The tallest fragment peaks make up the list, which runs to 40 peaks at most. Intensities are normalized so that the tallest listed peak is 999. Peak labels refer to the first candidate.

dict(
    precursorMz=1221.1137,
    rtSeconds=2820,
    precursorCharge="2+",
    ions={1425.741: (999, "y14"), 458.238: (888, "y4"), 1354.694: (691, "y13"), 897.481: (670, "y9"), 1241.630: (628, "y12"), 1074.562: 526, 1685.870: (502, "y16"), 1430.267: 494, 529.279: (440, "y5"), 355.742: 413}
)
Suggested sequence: EPSLDDVFLALTDQPATVAPGER, fairly confident
PTMs: none; Calculated mass: 2440.2122 Da; Explained intensity: 77%; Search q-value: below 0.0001; Source protein: Daunorubicin/doxorubicin resistance ATP-binding protein DrrA (drrA1, A0A0D8FWB1); Order not fixed by the main ion series: E1-V7, F8-L9, T12-Q14, P15-V18, P20-R23

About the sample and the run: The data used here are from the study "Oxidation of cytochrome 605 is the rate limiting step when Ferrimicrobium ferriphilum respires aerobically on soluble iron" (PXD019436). Origin (species): Ferrimicrobium acidiphilum DSM 19497. The sample: strain: DSM 19497; material: cells. Proteolysis: trypsin. Instrument: Orbitrap Fusion, HCD.